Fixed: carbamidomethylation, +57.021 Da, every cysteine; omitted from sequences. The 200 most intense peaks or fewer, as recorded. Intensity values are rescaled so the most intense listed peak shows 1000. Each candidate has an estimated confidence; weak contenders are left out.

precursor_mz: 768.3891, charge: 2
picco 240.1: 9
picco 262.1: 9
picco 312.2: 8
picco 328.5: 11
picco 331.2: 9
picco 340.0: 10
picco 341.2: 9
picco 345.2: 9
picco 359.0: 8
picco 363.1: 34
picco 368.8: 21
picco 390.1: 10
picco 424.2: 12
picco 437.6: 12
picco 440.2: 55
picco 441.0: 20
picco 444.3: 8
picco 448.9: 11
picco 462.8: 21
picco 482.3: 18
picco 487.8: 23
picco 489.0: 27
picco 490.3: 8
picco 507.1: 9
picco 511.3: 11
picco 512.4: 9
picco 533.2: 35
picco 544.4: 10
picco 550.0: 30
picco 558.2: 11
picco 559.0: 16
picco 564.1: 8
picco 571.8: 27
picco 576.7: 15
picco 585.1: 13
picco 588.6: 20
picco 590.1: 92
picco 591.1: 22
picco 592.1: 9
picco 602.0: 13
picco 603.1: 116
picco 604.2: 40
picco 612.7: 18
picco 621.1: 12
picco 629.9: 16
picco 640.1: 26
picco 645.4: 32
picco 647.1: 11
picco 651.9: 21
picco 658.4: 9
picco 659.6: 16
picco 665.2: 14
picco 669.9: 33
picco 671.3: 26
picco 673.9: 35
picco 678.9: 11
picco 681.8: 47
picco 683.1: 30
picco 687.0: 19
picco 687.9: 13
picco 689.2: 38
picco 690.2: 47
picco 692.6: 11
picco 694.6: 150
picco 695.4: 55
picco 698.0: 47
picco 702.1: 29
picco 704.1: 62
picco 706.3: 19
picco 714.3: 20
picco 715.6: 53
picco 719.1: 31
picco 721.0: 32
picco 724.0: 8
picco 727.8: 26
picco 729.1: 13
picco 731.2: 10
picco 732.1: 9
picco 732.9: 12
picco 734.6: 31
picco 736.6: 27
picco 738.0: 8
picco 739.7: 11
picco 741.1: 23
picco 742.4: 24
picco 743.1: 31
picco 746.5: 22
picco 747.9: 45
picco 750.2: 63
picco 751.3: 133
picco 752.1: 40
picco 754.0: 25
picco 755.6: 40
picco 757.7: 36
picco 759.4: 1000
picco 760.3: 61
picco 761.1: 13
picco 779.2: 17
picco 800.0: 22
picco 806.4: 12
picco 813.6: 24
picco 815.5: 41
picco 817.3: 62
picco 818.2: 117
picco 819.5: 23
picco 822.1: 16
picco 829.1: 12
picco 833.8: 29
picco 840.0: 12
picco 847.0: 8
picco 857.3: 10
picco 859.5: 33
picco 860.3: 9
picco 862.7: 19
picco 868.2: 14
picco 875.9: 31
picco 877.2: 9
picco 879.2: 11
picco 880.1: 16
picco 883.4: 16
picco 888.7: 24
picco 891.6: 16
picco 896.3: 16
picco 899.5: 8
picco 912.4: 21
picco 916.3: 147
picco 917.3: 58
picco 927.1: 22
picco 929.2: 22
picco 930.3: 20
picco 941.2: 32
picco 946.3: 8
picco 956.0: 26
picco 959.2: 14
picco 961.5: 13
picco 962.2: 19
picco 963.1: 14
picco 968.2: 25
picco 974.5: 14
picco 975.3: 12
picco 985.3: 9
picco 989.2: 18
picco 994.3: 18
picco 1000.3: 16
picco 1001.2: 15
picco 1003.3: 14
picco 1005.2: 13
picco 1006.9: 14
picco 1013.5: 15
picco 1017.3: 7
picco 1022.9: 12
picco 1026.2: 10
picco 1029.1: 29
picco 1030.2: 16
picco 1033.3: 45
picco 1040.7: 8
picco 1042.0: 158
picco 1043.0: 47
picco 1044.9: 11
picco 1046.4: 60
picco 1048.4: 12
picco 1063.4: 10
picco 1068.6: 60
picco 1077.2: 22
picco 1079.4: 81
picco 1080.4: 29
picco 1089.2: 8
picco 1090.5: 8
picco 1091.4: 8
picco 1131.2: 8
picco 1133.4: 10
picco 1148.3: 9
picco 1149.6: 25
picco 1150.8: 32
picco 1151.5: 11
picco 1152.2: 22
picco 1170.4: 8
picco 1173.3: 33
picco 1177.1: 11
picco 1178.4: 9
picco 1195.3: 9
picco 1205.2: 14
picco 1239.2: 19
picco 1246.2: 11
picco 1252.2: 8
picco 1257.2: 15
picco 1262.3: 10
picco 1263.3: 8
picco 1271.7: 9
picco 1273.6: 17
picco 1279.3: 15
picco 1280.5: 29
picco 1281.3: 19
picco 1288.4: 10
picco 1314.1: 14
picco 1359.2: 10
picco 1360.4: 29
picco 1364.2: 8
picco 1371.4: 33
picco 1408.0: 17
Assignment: QQEAYVQVGAVTDK
Probability: 99%
Modifications: none
Formula: C66H106N18O24
Explained intensity: 32%
Cleavages seen: 7 of 13
Protein: Thioredoxin domain-containing protein (KP509_17G060800, A0A8T2SVH8)
Fragment annotation: p-18^2 at 759.4; y_9 at 916.3; b_5-17 at 603.1; y_6 at 590.1; y_10 at 1079.4; y_8 at 817.3; y_9+i at 917.3; b_4-17 at 440.2; b_5-17+i at 604.2; y_7 at 689.2; y_5 at 533.2; y_3 at 363.1; b_6 at 719.1; y_10+i at 1080.4; b_6-17 at 702.1; y_7-18 at 671.3; b_8-17 at 929.2; y_6+i at 591.1

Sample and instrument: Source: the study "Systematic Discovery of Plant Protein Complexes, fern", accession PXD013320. This one is from Ceratopteris richardii. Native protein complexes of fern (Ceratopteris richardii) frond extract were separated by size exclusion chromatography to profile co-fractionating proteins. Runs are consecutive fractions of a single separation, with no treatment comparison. Experimental condition: run type: fraction series; material: frond extract; extract: native extract, size exclusion chromatography. Digestion was done with trypsin. Mass spectrometer: Orbitrap Fusion. MS2 resolution: low (0.5 m/z tolerance).